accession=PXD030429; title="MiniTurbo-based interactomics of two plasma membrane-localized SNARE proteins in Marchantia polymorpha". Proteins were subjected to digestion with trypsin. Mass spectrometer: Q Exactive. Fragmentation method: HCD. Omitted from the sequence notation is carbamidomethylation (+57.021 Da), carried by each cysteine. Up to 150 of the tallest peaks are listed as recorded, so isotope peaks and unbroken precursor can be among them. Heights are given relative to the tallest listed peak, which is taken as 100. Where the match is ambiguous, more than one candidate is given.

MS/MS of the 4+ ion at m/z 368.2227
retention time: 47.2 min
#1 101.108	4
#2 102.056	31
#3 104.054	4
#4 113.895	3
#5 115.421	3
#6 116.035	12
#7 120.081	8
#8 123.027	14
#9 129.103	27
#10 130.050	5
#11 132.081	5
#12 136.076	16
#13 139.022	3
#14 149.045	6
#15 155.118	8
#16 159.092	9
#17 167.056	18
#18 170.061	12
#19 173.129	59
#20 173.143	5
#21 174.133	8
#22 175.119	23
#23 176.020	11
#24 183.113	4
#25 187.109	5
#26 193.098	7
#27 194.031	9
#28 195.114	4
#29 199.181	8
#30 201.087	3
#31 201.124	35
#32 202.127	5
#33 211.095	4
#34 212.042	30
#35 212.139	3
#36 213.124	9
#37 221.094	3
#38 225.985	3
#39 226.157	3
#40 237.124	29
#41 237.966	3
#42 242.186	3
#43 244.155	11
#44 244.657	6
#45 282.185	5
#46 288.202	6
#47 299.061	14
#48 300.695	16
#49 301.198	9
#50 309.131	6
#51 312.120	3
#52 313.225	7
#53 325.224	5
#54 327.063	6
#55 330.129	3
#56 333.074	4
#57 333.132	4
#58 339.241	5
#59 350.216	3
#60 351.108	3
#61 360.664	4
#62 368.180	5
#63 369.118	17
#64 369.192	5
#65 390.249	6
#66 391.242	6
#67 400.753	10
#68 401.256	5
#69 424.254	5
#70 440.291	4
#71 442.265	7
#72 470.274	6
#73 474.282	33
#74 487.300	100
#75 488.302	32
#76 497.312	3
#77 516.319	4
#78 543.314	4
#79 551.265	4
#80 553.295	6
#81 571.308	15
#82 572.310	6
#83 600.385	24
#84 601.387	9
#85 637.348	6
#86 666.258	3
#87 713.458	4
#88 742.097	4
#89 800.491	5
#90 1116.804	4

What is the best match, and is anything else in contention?
KIAEEVSIIPSKR - 99%

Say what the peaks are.
m/z 101.11: a1
m/z 102.06: imm E
m/z 175.12: y1
m/z 213.12: b4-NH3 2+
m/z 242.19: b2
m/z 244.16: y4 2+
m/z 244.66: y4 2+ M+1
m/z 300.70: y5 2+
m/z 301.20: y5 2+ M+1
m/z 312.12: internal AEE-H2O
m/z 313.23: b3
m/z 330.13: internal AEE
m/z 390.25: y3
m/z 400.75: y7 2+
m/z 401.26: y7 2+ M+1
m/z 424.25: b4-H2O
m/z 442.27: b4
m/z 470.27: y4-NH3
m/z 487.30: y4
m/z 488.30: y4 M+1
m/z 543.31: a5
m/z 553.30: b5-H2O
m/z 571.31: b5
m/z 572.31: b5 M+1
m/z 600.39: y5
m/z 601.39: y5 M+1
m/z 713.46: y6
m/z 800.49: y7